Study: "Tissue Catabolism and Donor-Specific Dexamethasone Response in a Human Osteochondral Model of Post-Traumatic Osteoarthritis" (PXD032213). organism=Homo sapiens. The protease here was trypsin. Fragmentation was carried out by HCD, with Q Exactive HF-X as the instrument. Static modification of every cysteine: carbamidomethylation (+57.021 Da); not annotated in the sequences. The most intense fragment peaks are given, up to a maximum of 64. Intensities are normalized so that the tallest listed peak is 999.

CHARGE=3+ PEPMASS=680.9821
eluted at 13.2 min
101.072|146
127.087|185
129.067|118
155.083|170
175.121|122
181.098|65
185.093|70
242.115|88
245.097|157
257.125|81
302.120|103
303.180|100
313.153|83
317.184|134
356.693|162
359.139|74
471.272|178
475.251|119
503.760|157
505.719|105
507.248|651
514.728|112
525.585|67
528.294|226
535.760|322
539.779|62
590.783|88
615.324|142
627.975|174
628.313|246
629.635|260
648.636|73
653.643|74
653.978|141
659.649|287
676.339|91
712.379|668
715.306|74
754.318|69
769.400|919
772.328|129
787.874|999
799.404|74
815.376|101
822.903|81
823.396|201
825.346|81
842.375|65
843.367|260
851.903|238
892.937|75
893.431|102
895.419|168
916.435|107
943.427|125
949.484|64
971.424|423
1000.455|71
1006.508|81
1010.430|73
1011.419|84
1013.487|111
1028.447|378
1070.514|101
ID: Q[Deamidated]GDRGEAGAQGPM[Oxidation]GPSGPAGAR - strong
Modified residues: deamidation on Q1 and oxidation on M13 | Elemental formula: C80H129N29O32S | Calculated monoisotopic mass: 2039.9079 Da | Precursor error: +8.1 ppm | Explained intensity: 69% | Protein match: Collagen alpha-1(II) chain (COL2A1, P02458) | Protein's organism: Homo sapiens | Neutral mass: 2039.924 Da | Order not shown by the fragments: Q1-A7, P18-A19, G20-A21
Identified fragments: y9 = 769.40; y8 = 712.38; y11²⁺ = 507.25; b10 = 971.42; b11 = 1028.45; y12²⁺ = 535.76; precursor-CH4SO³⁺ = 659.65; b9 = 843.37; y6 = 528.29; int. GP-CO = 127.09; y5 = 471.27; int. GP = 155.08; y8²⁺ = 356.69; y12-CH4SO²⁺ = 503.76; int. PM[Oxidation] = 245.10; imm. Q = 101.07; y7 = 615.32; b8 = 772.33; a10 = 943.43; y1 = 175.12; y11-CH4SO²⁺ = 475.25; int. AG = 129.07; b11²⁺ = 514.73; y11 = 1013.49; y10 = 916.44; b11-H2O²⁺ = 505.72; int. GPM[Oxidation] = 302.12; a9 = 815.38; y12 = 1070.51; y3 = 303.18; int. GPS = 242.12; y13-H2O²⁺ = 590.78; b11-NH3 = 1011.42; int. SGPA = 313.15; y12-CH4SO = 1006.51; int. GAQ = 257.13; int. GPM[Oxidation]G = 359.14; b7 = 715.31; b11-H2O = 1010.43; a11 = 1000.46; int. PS = 185.09; b8-H2O = 754.32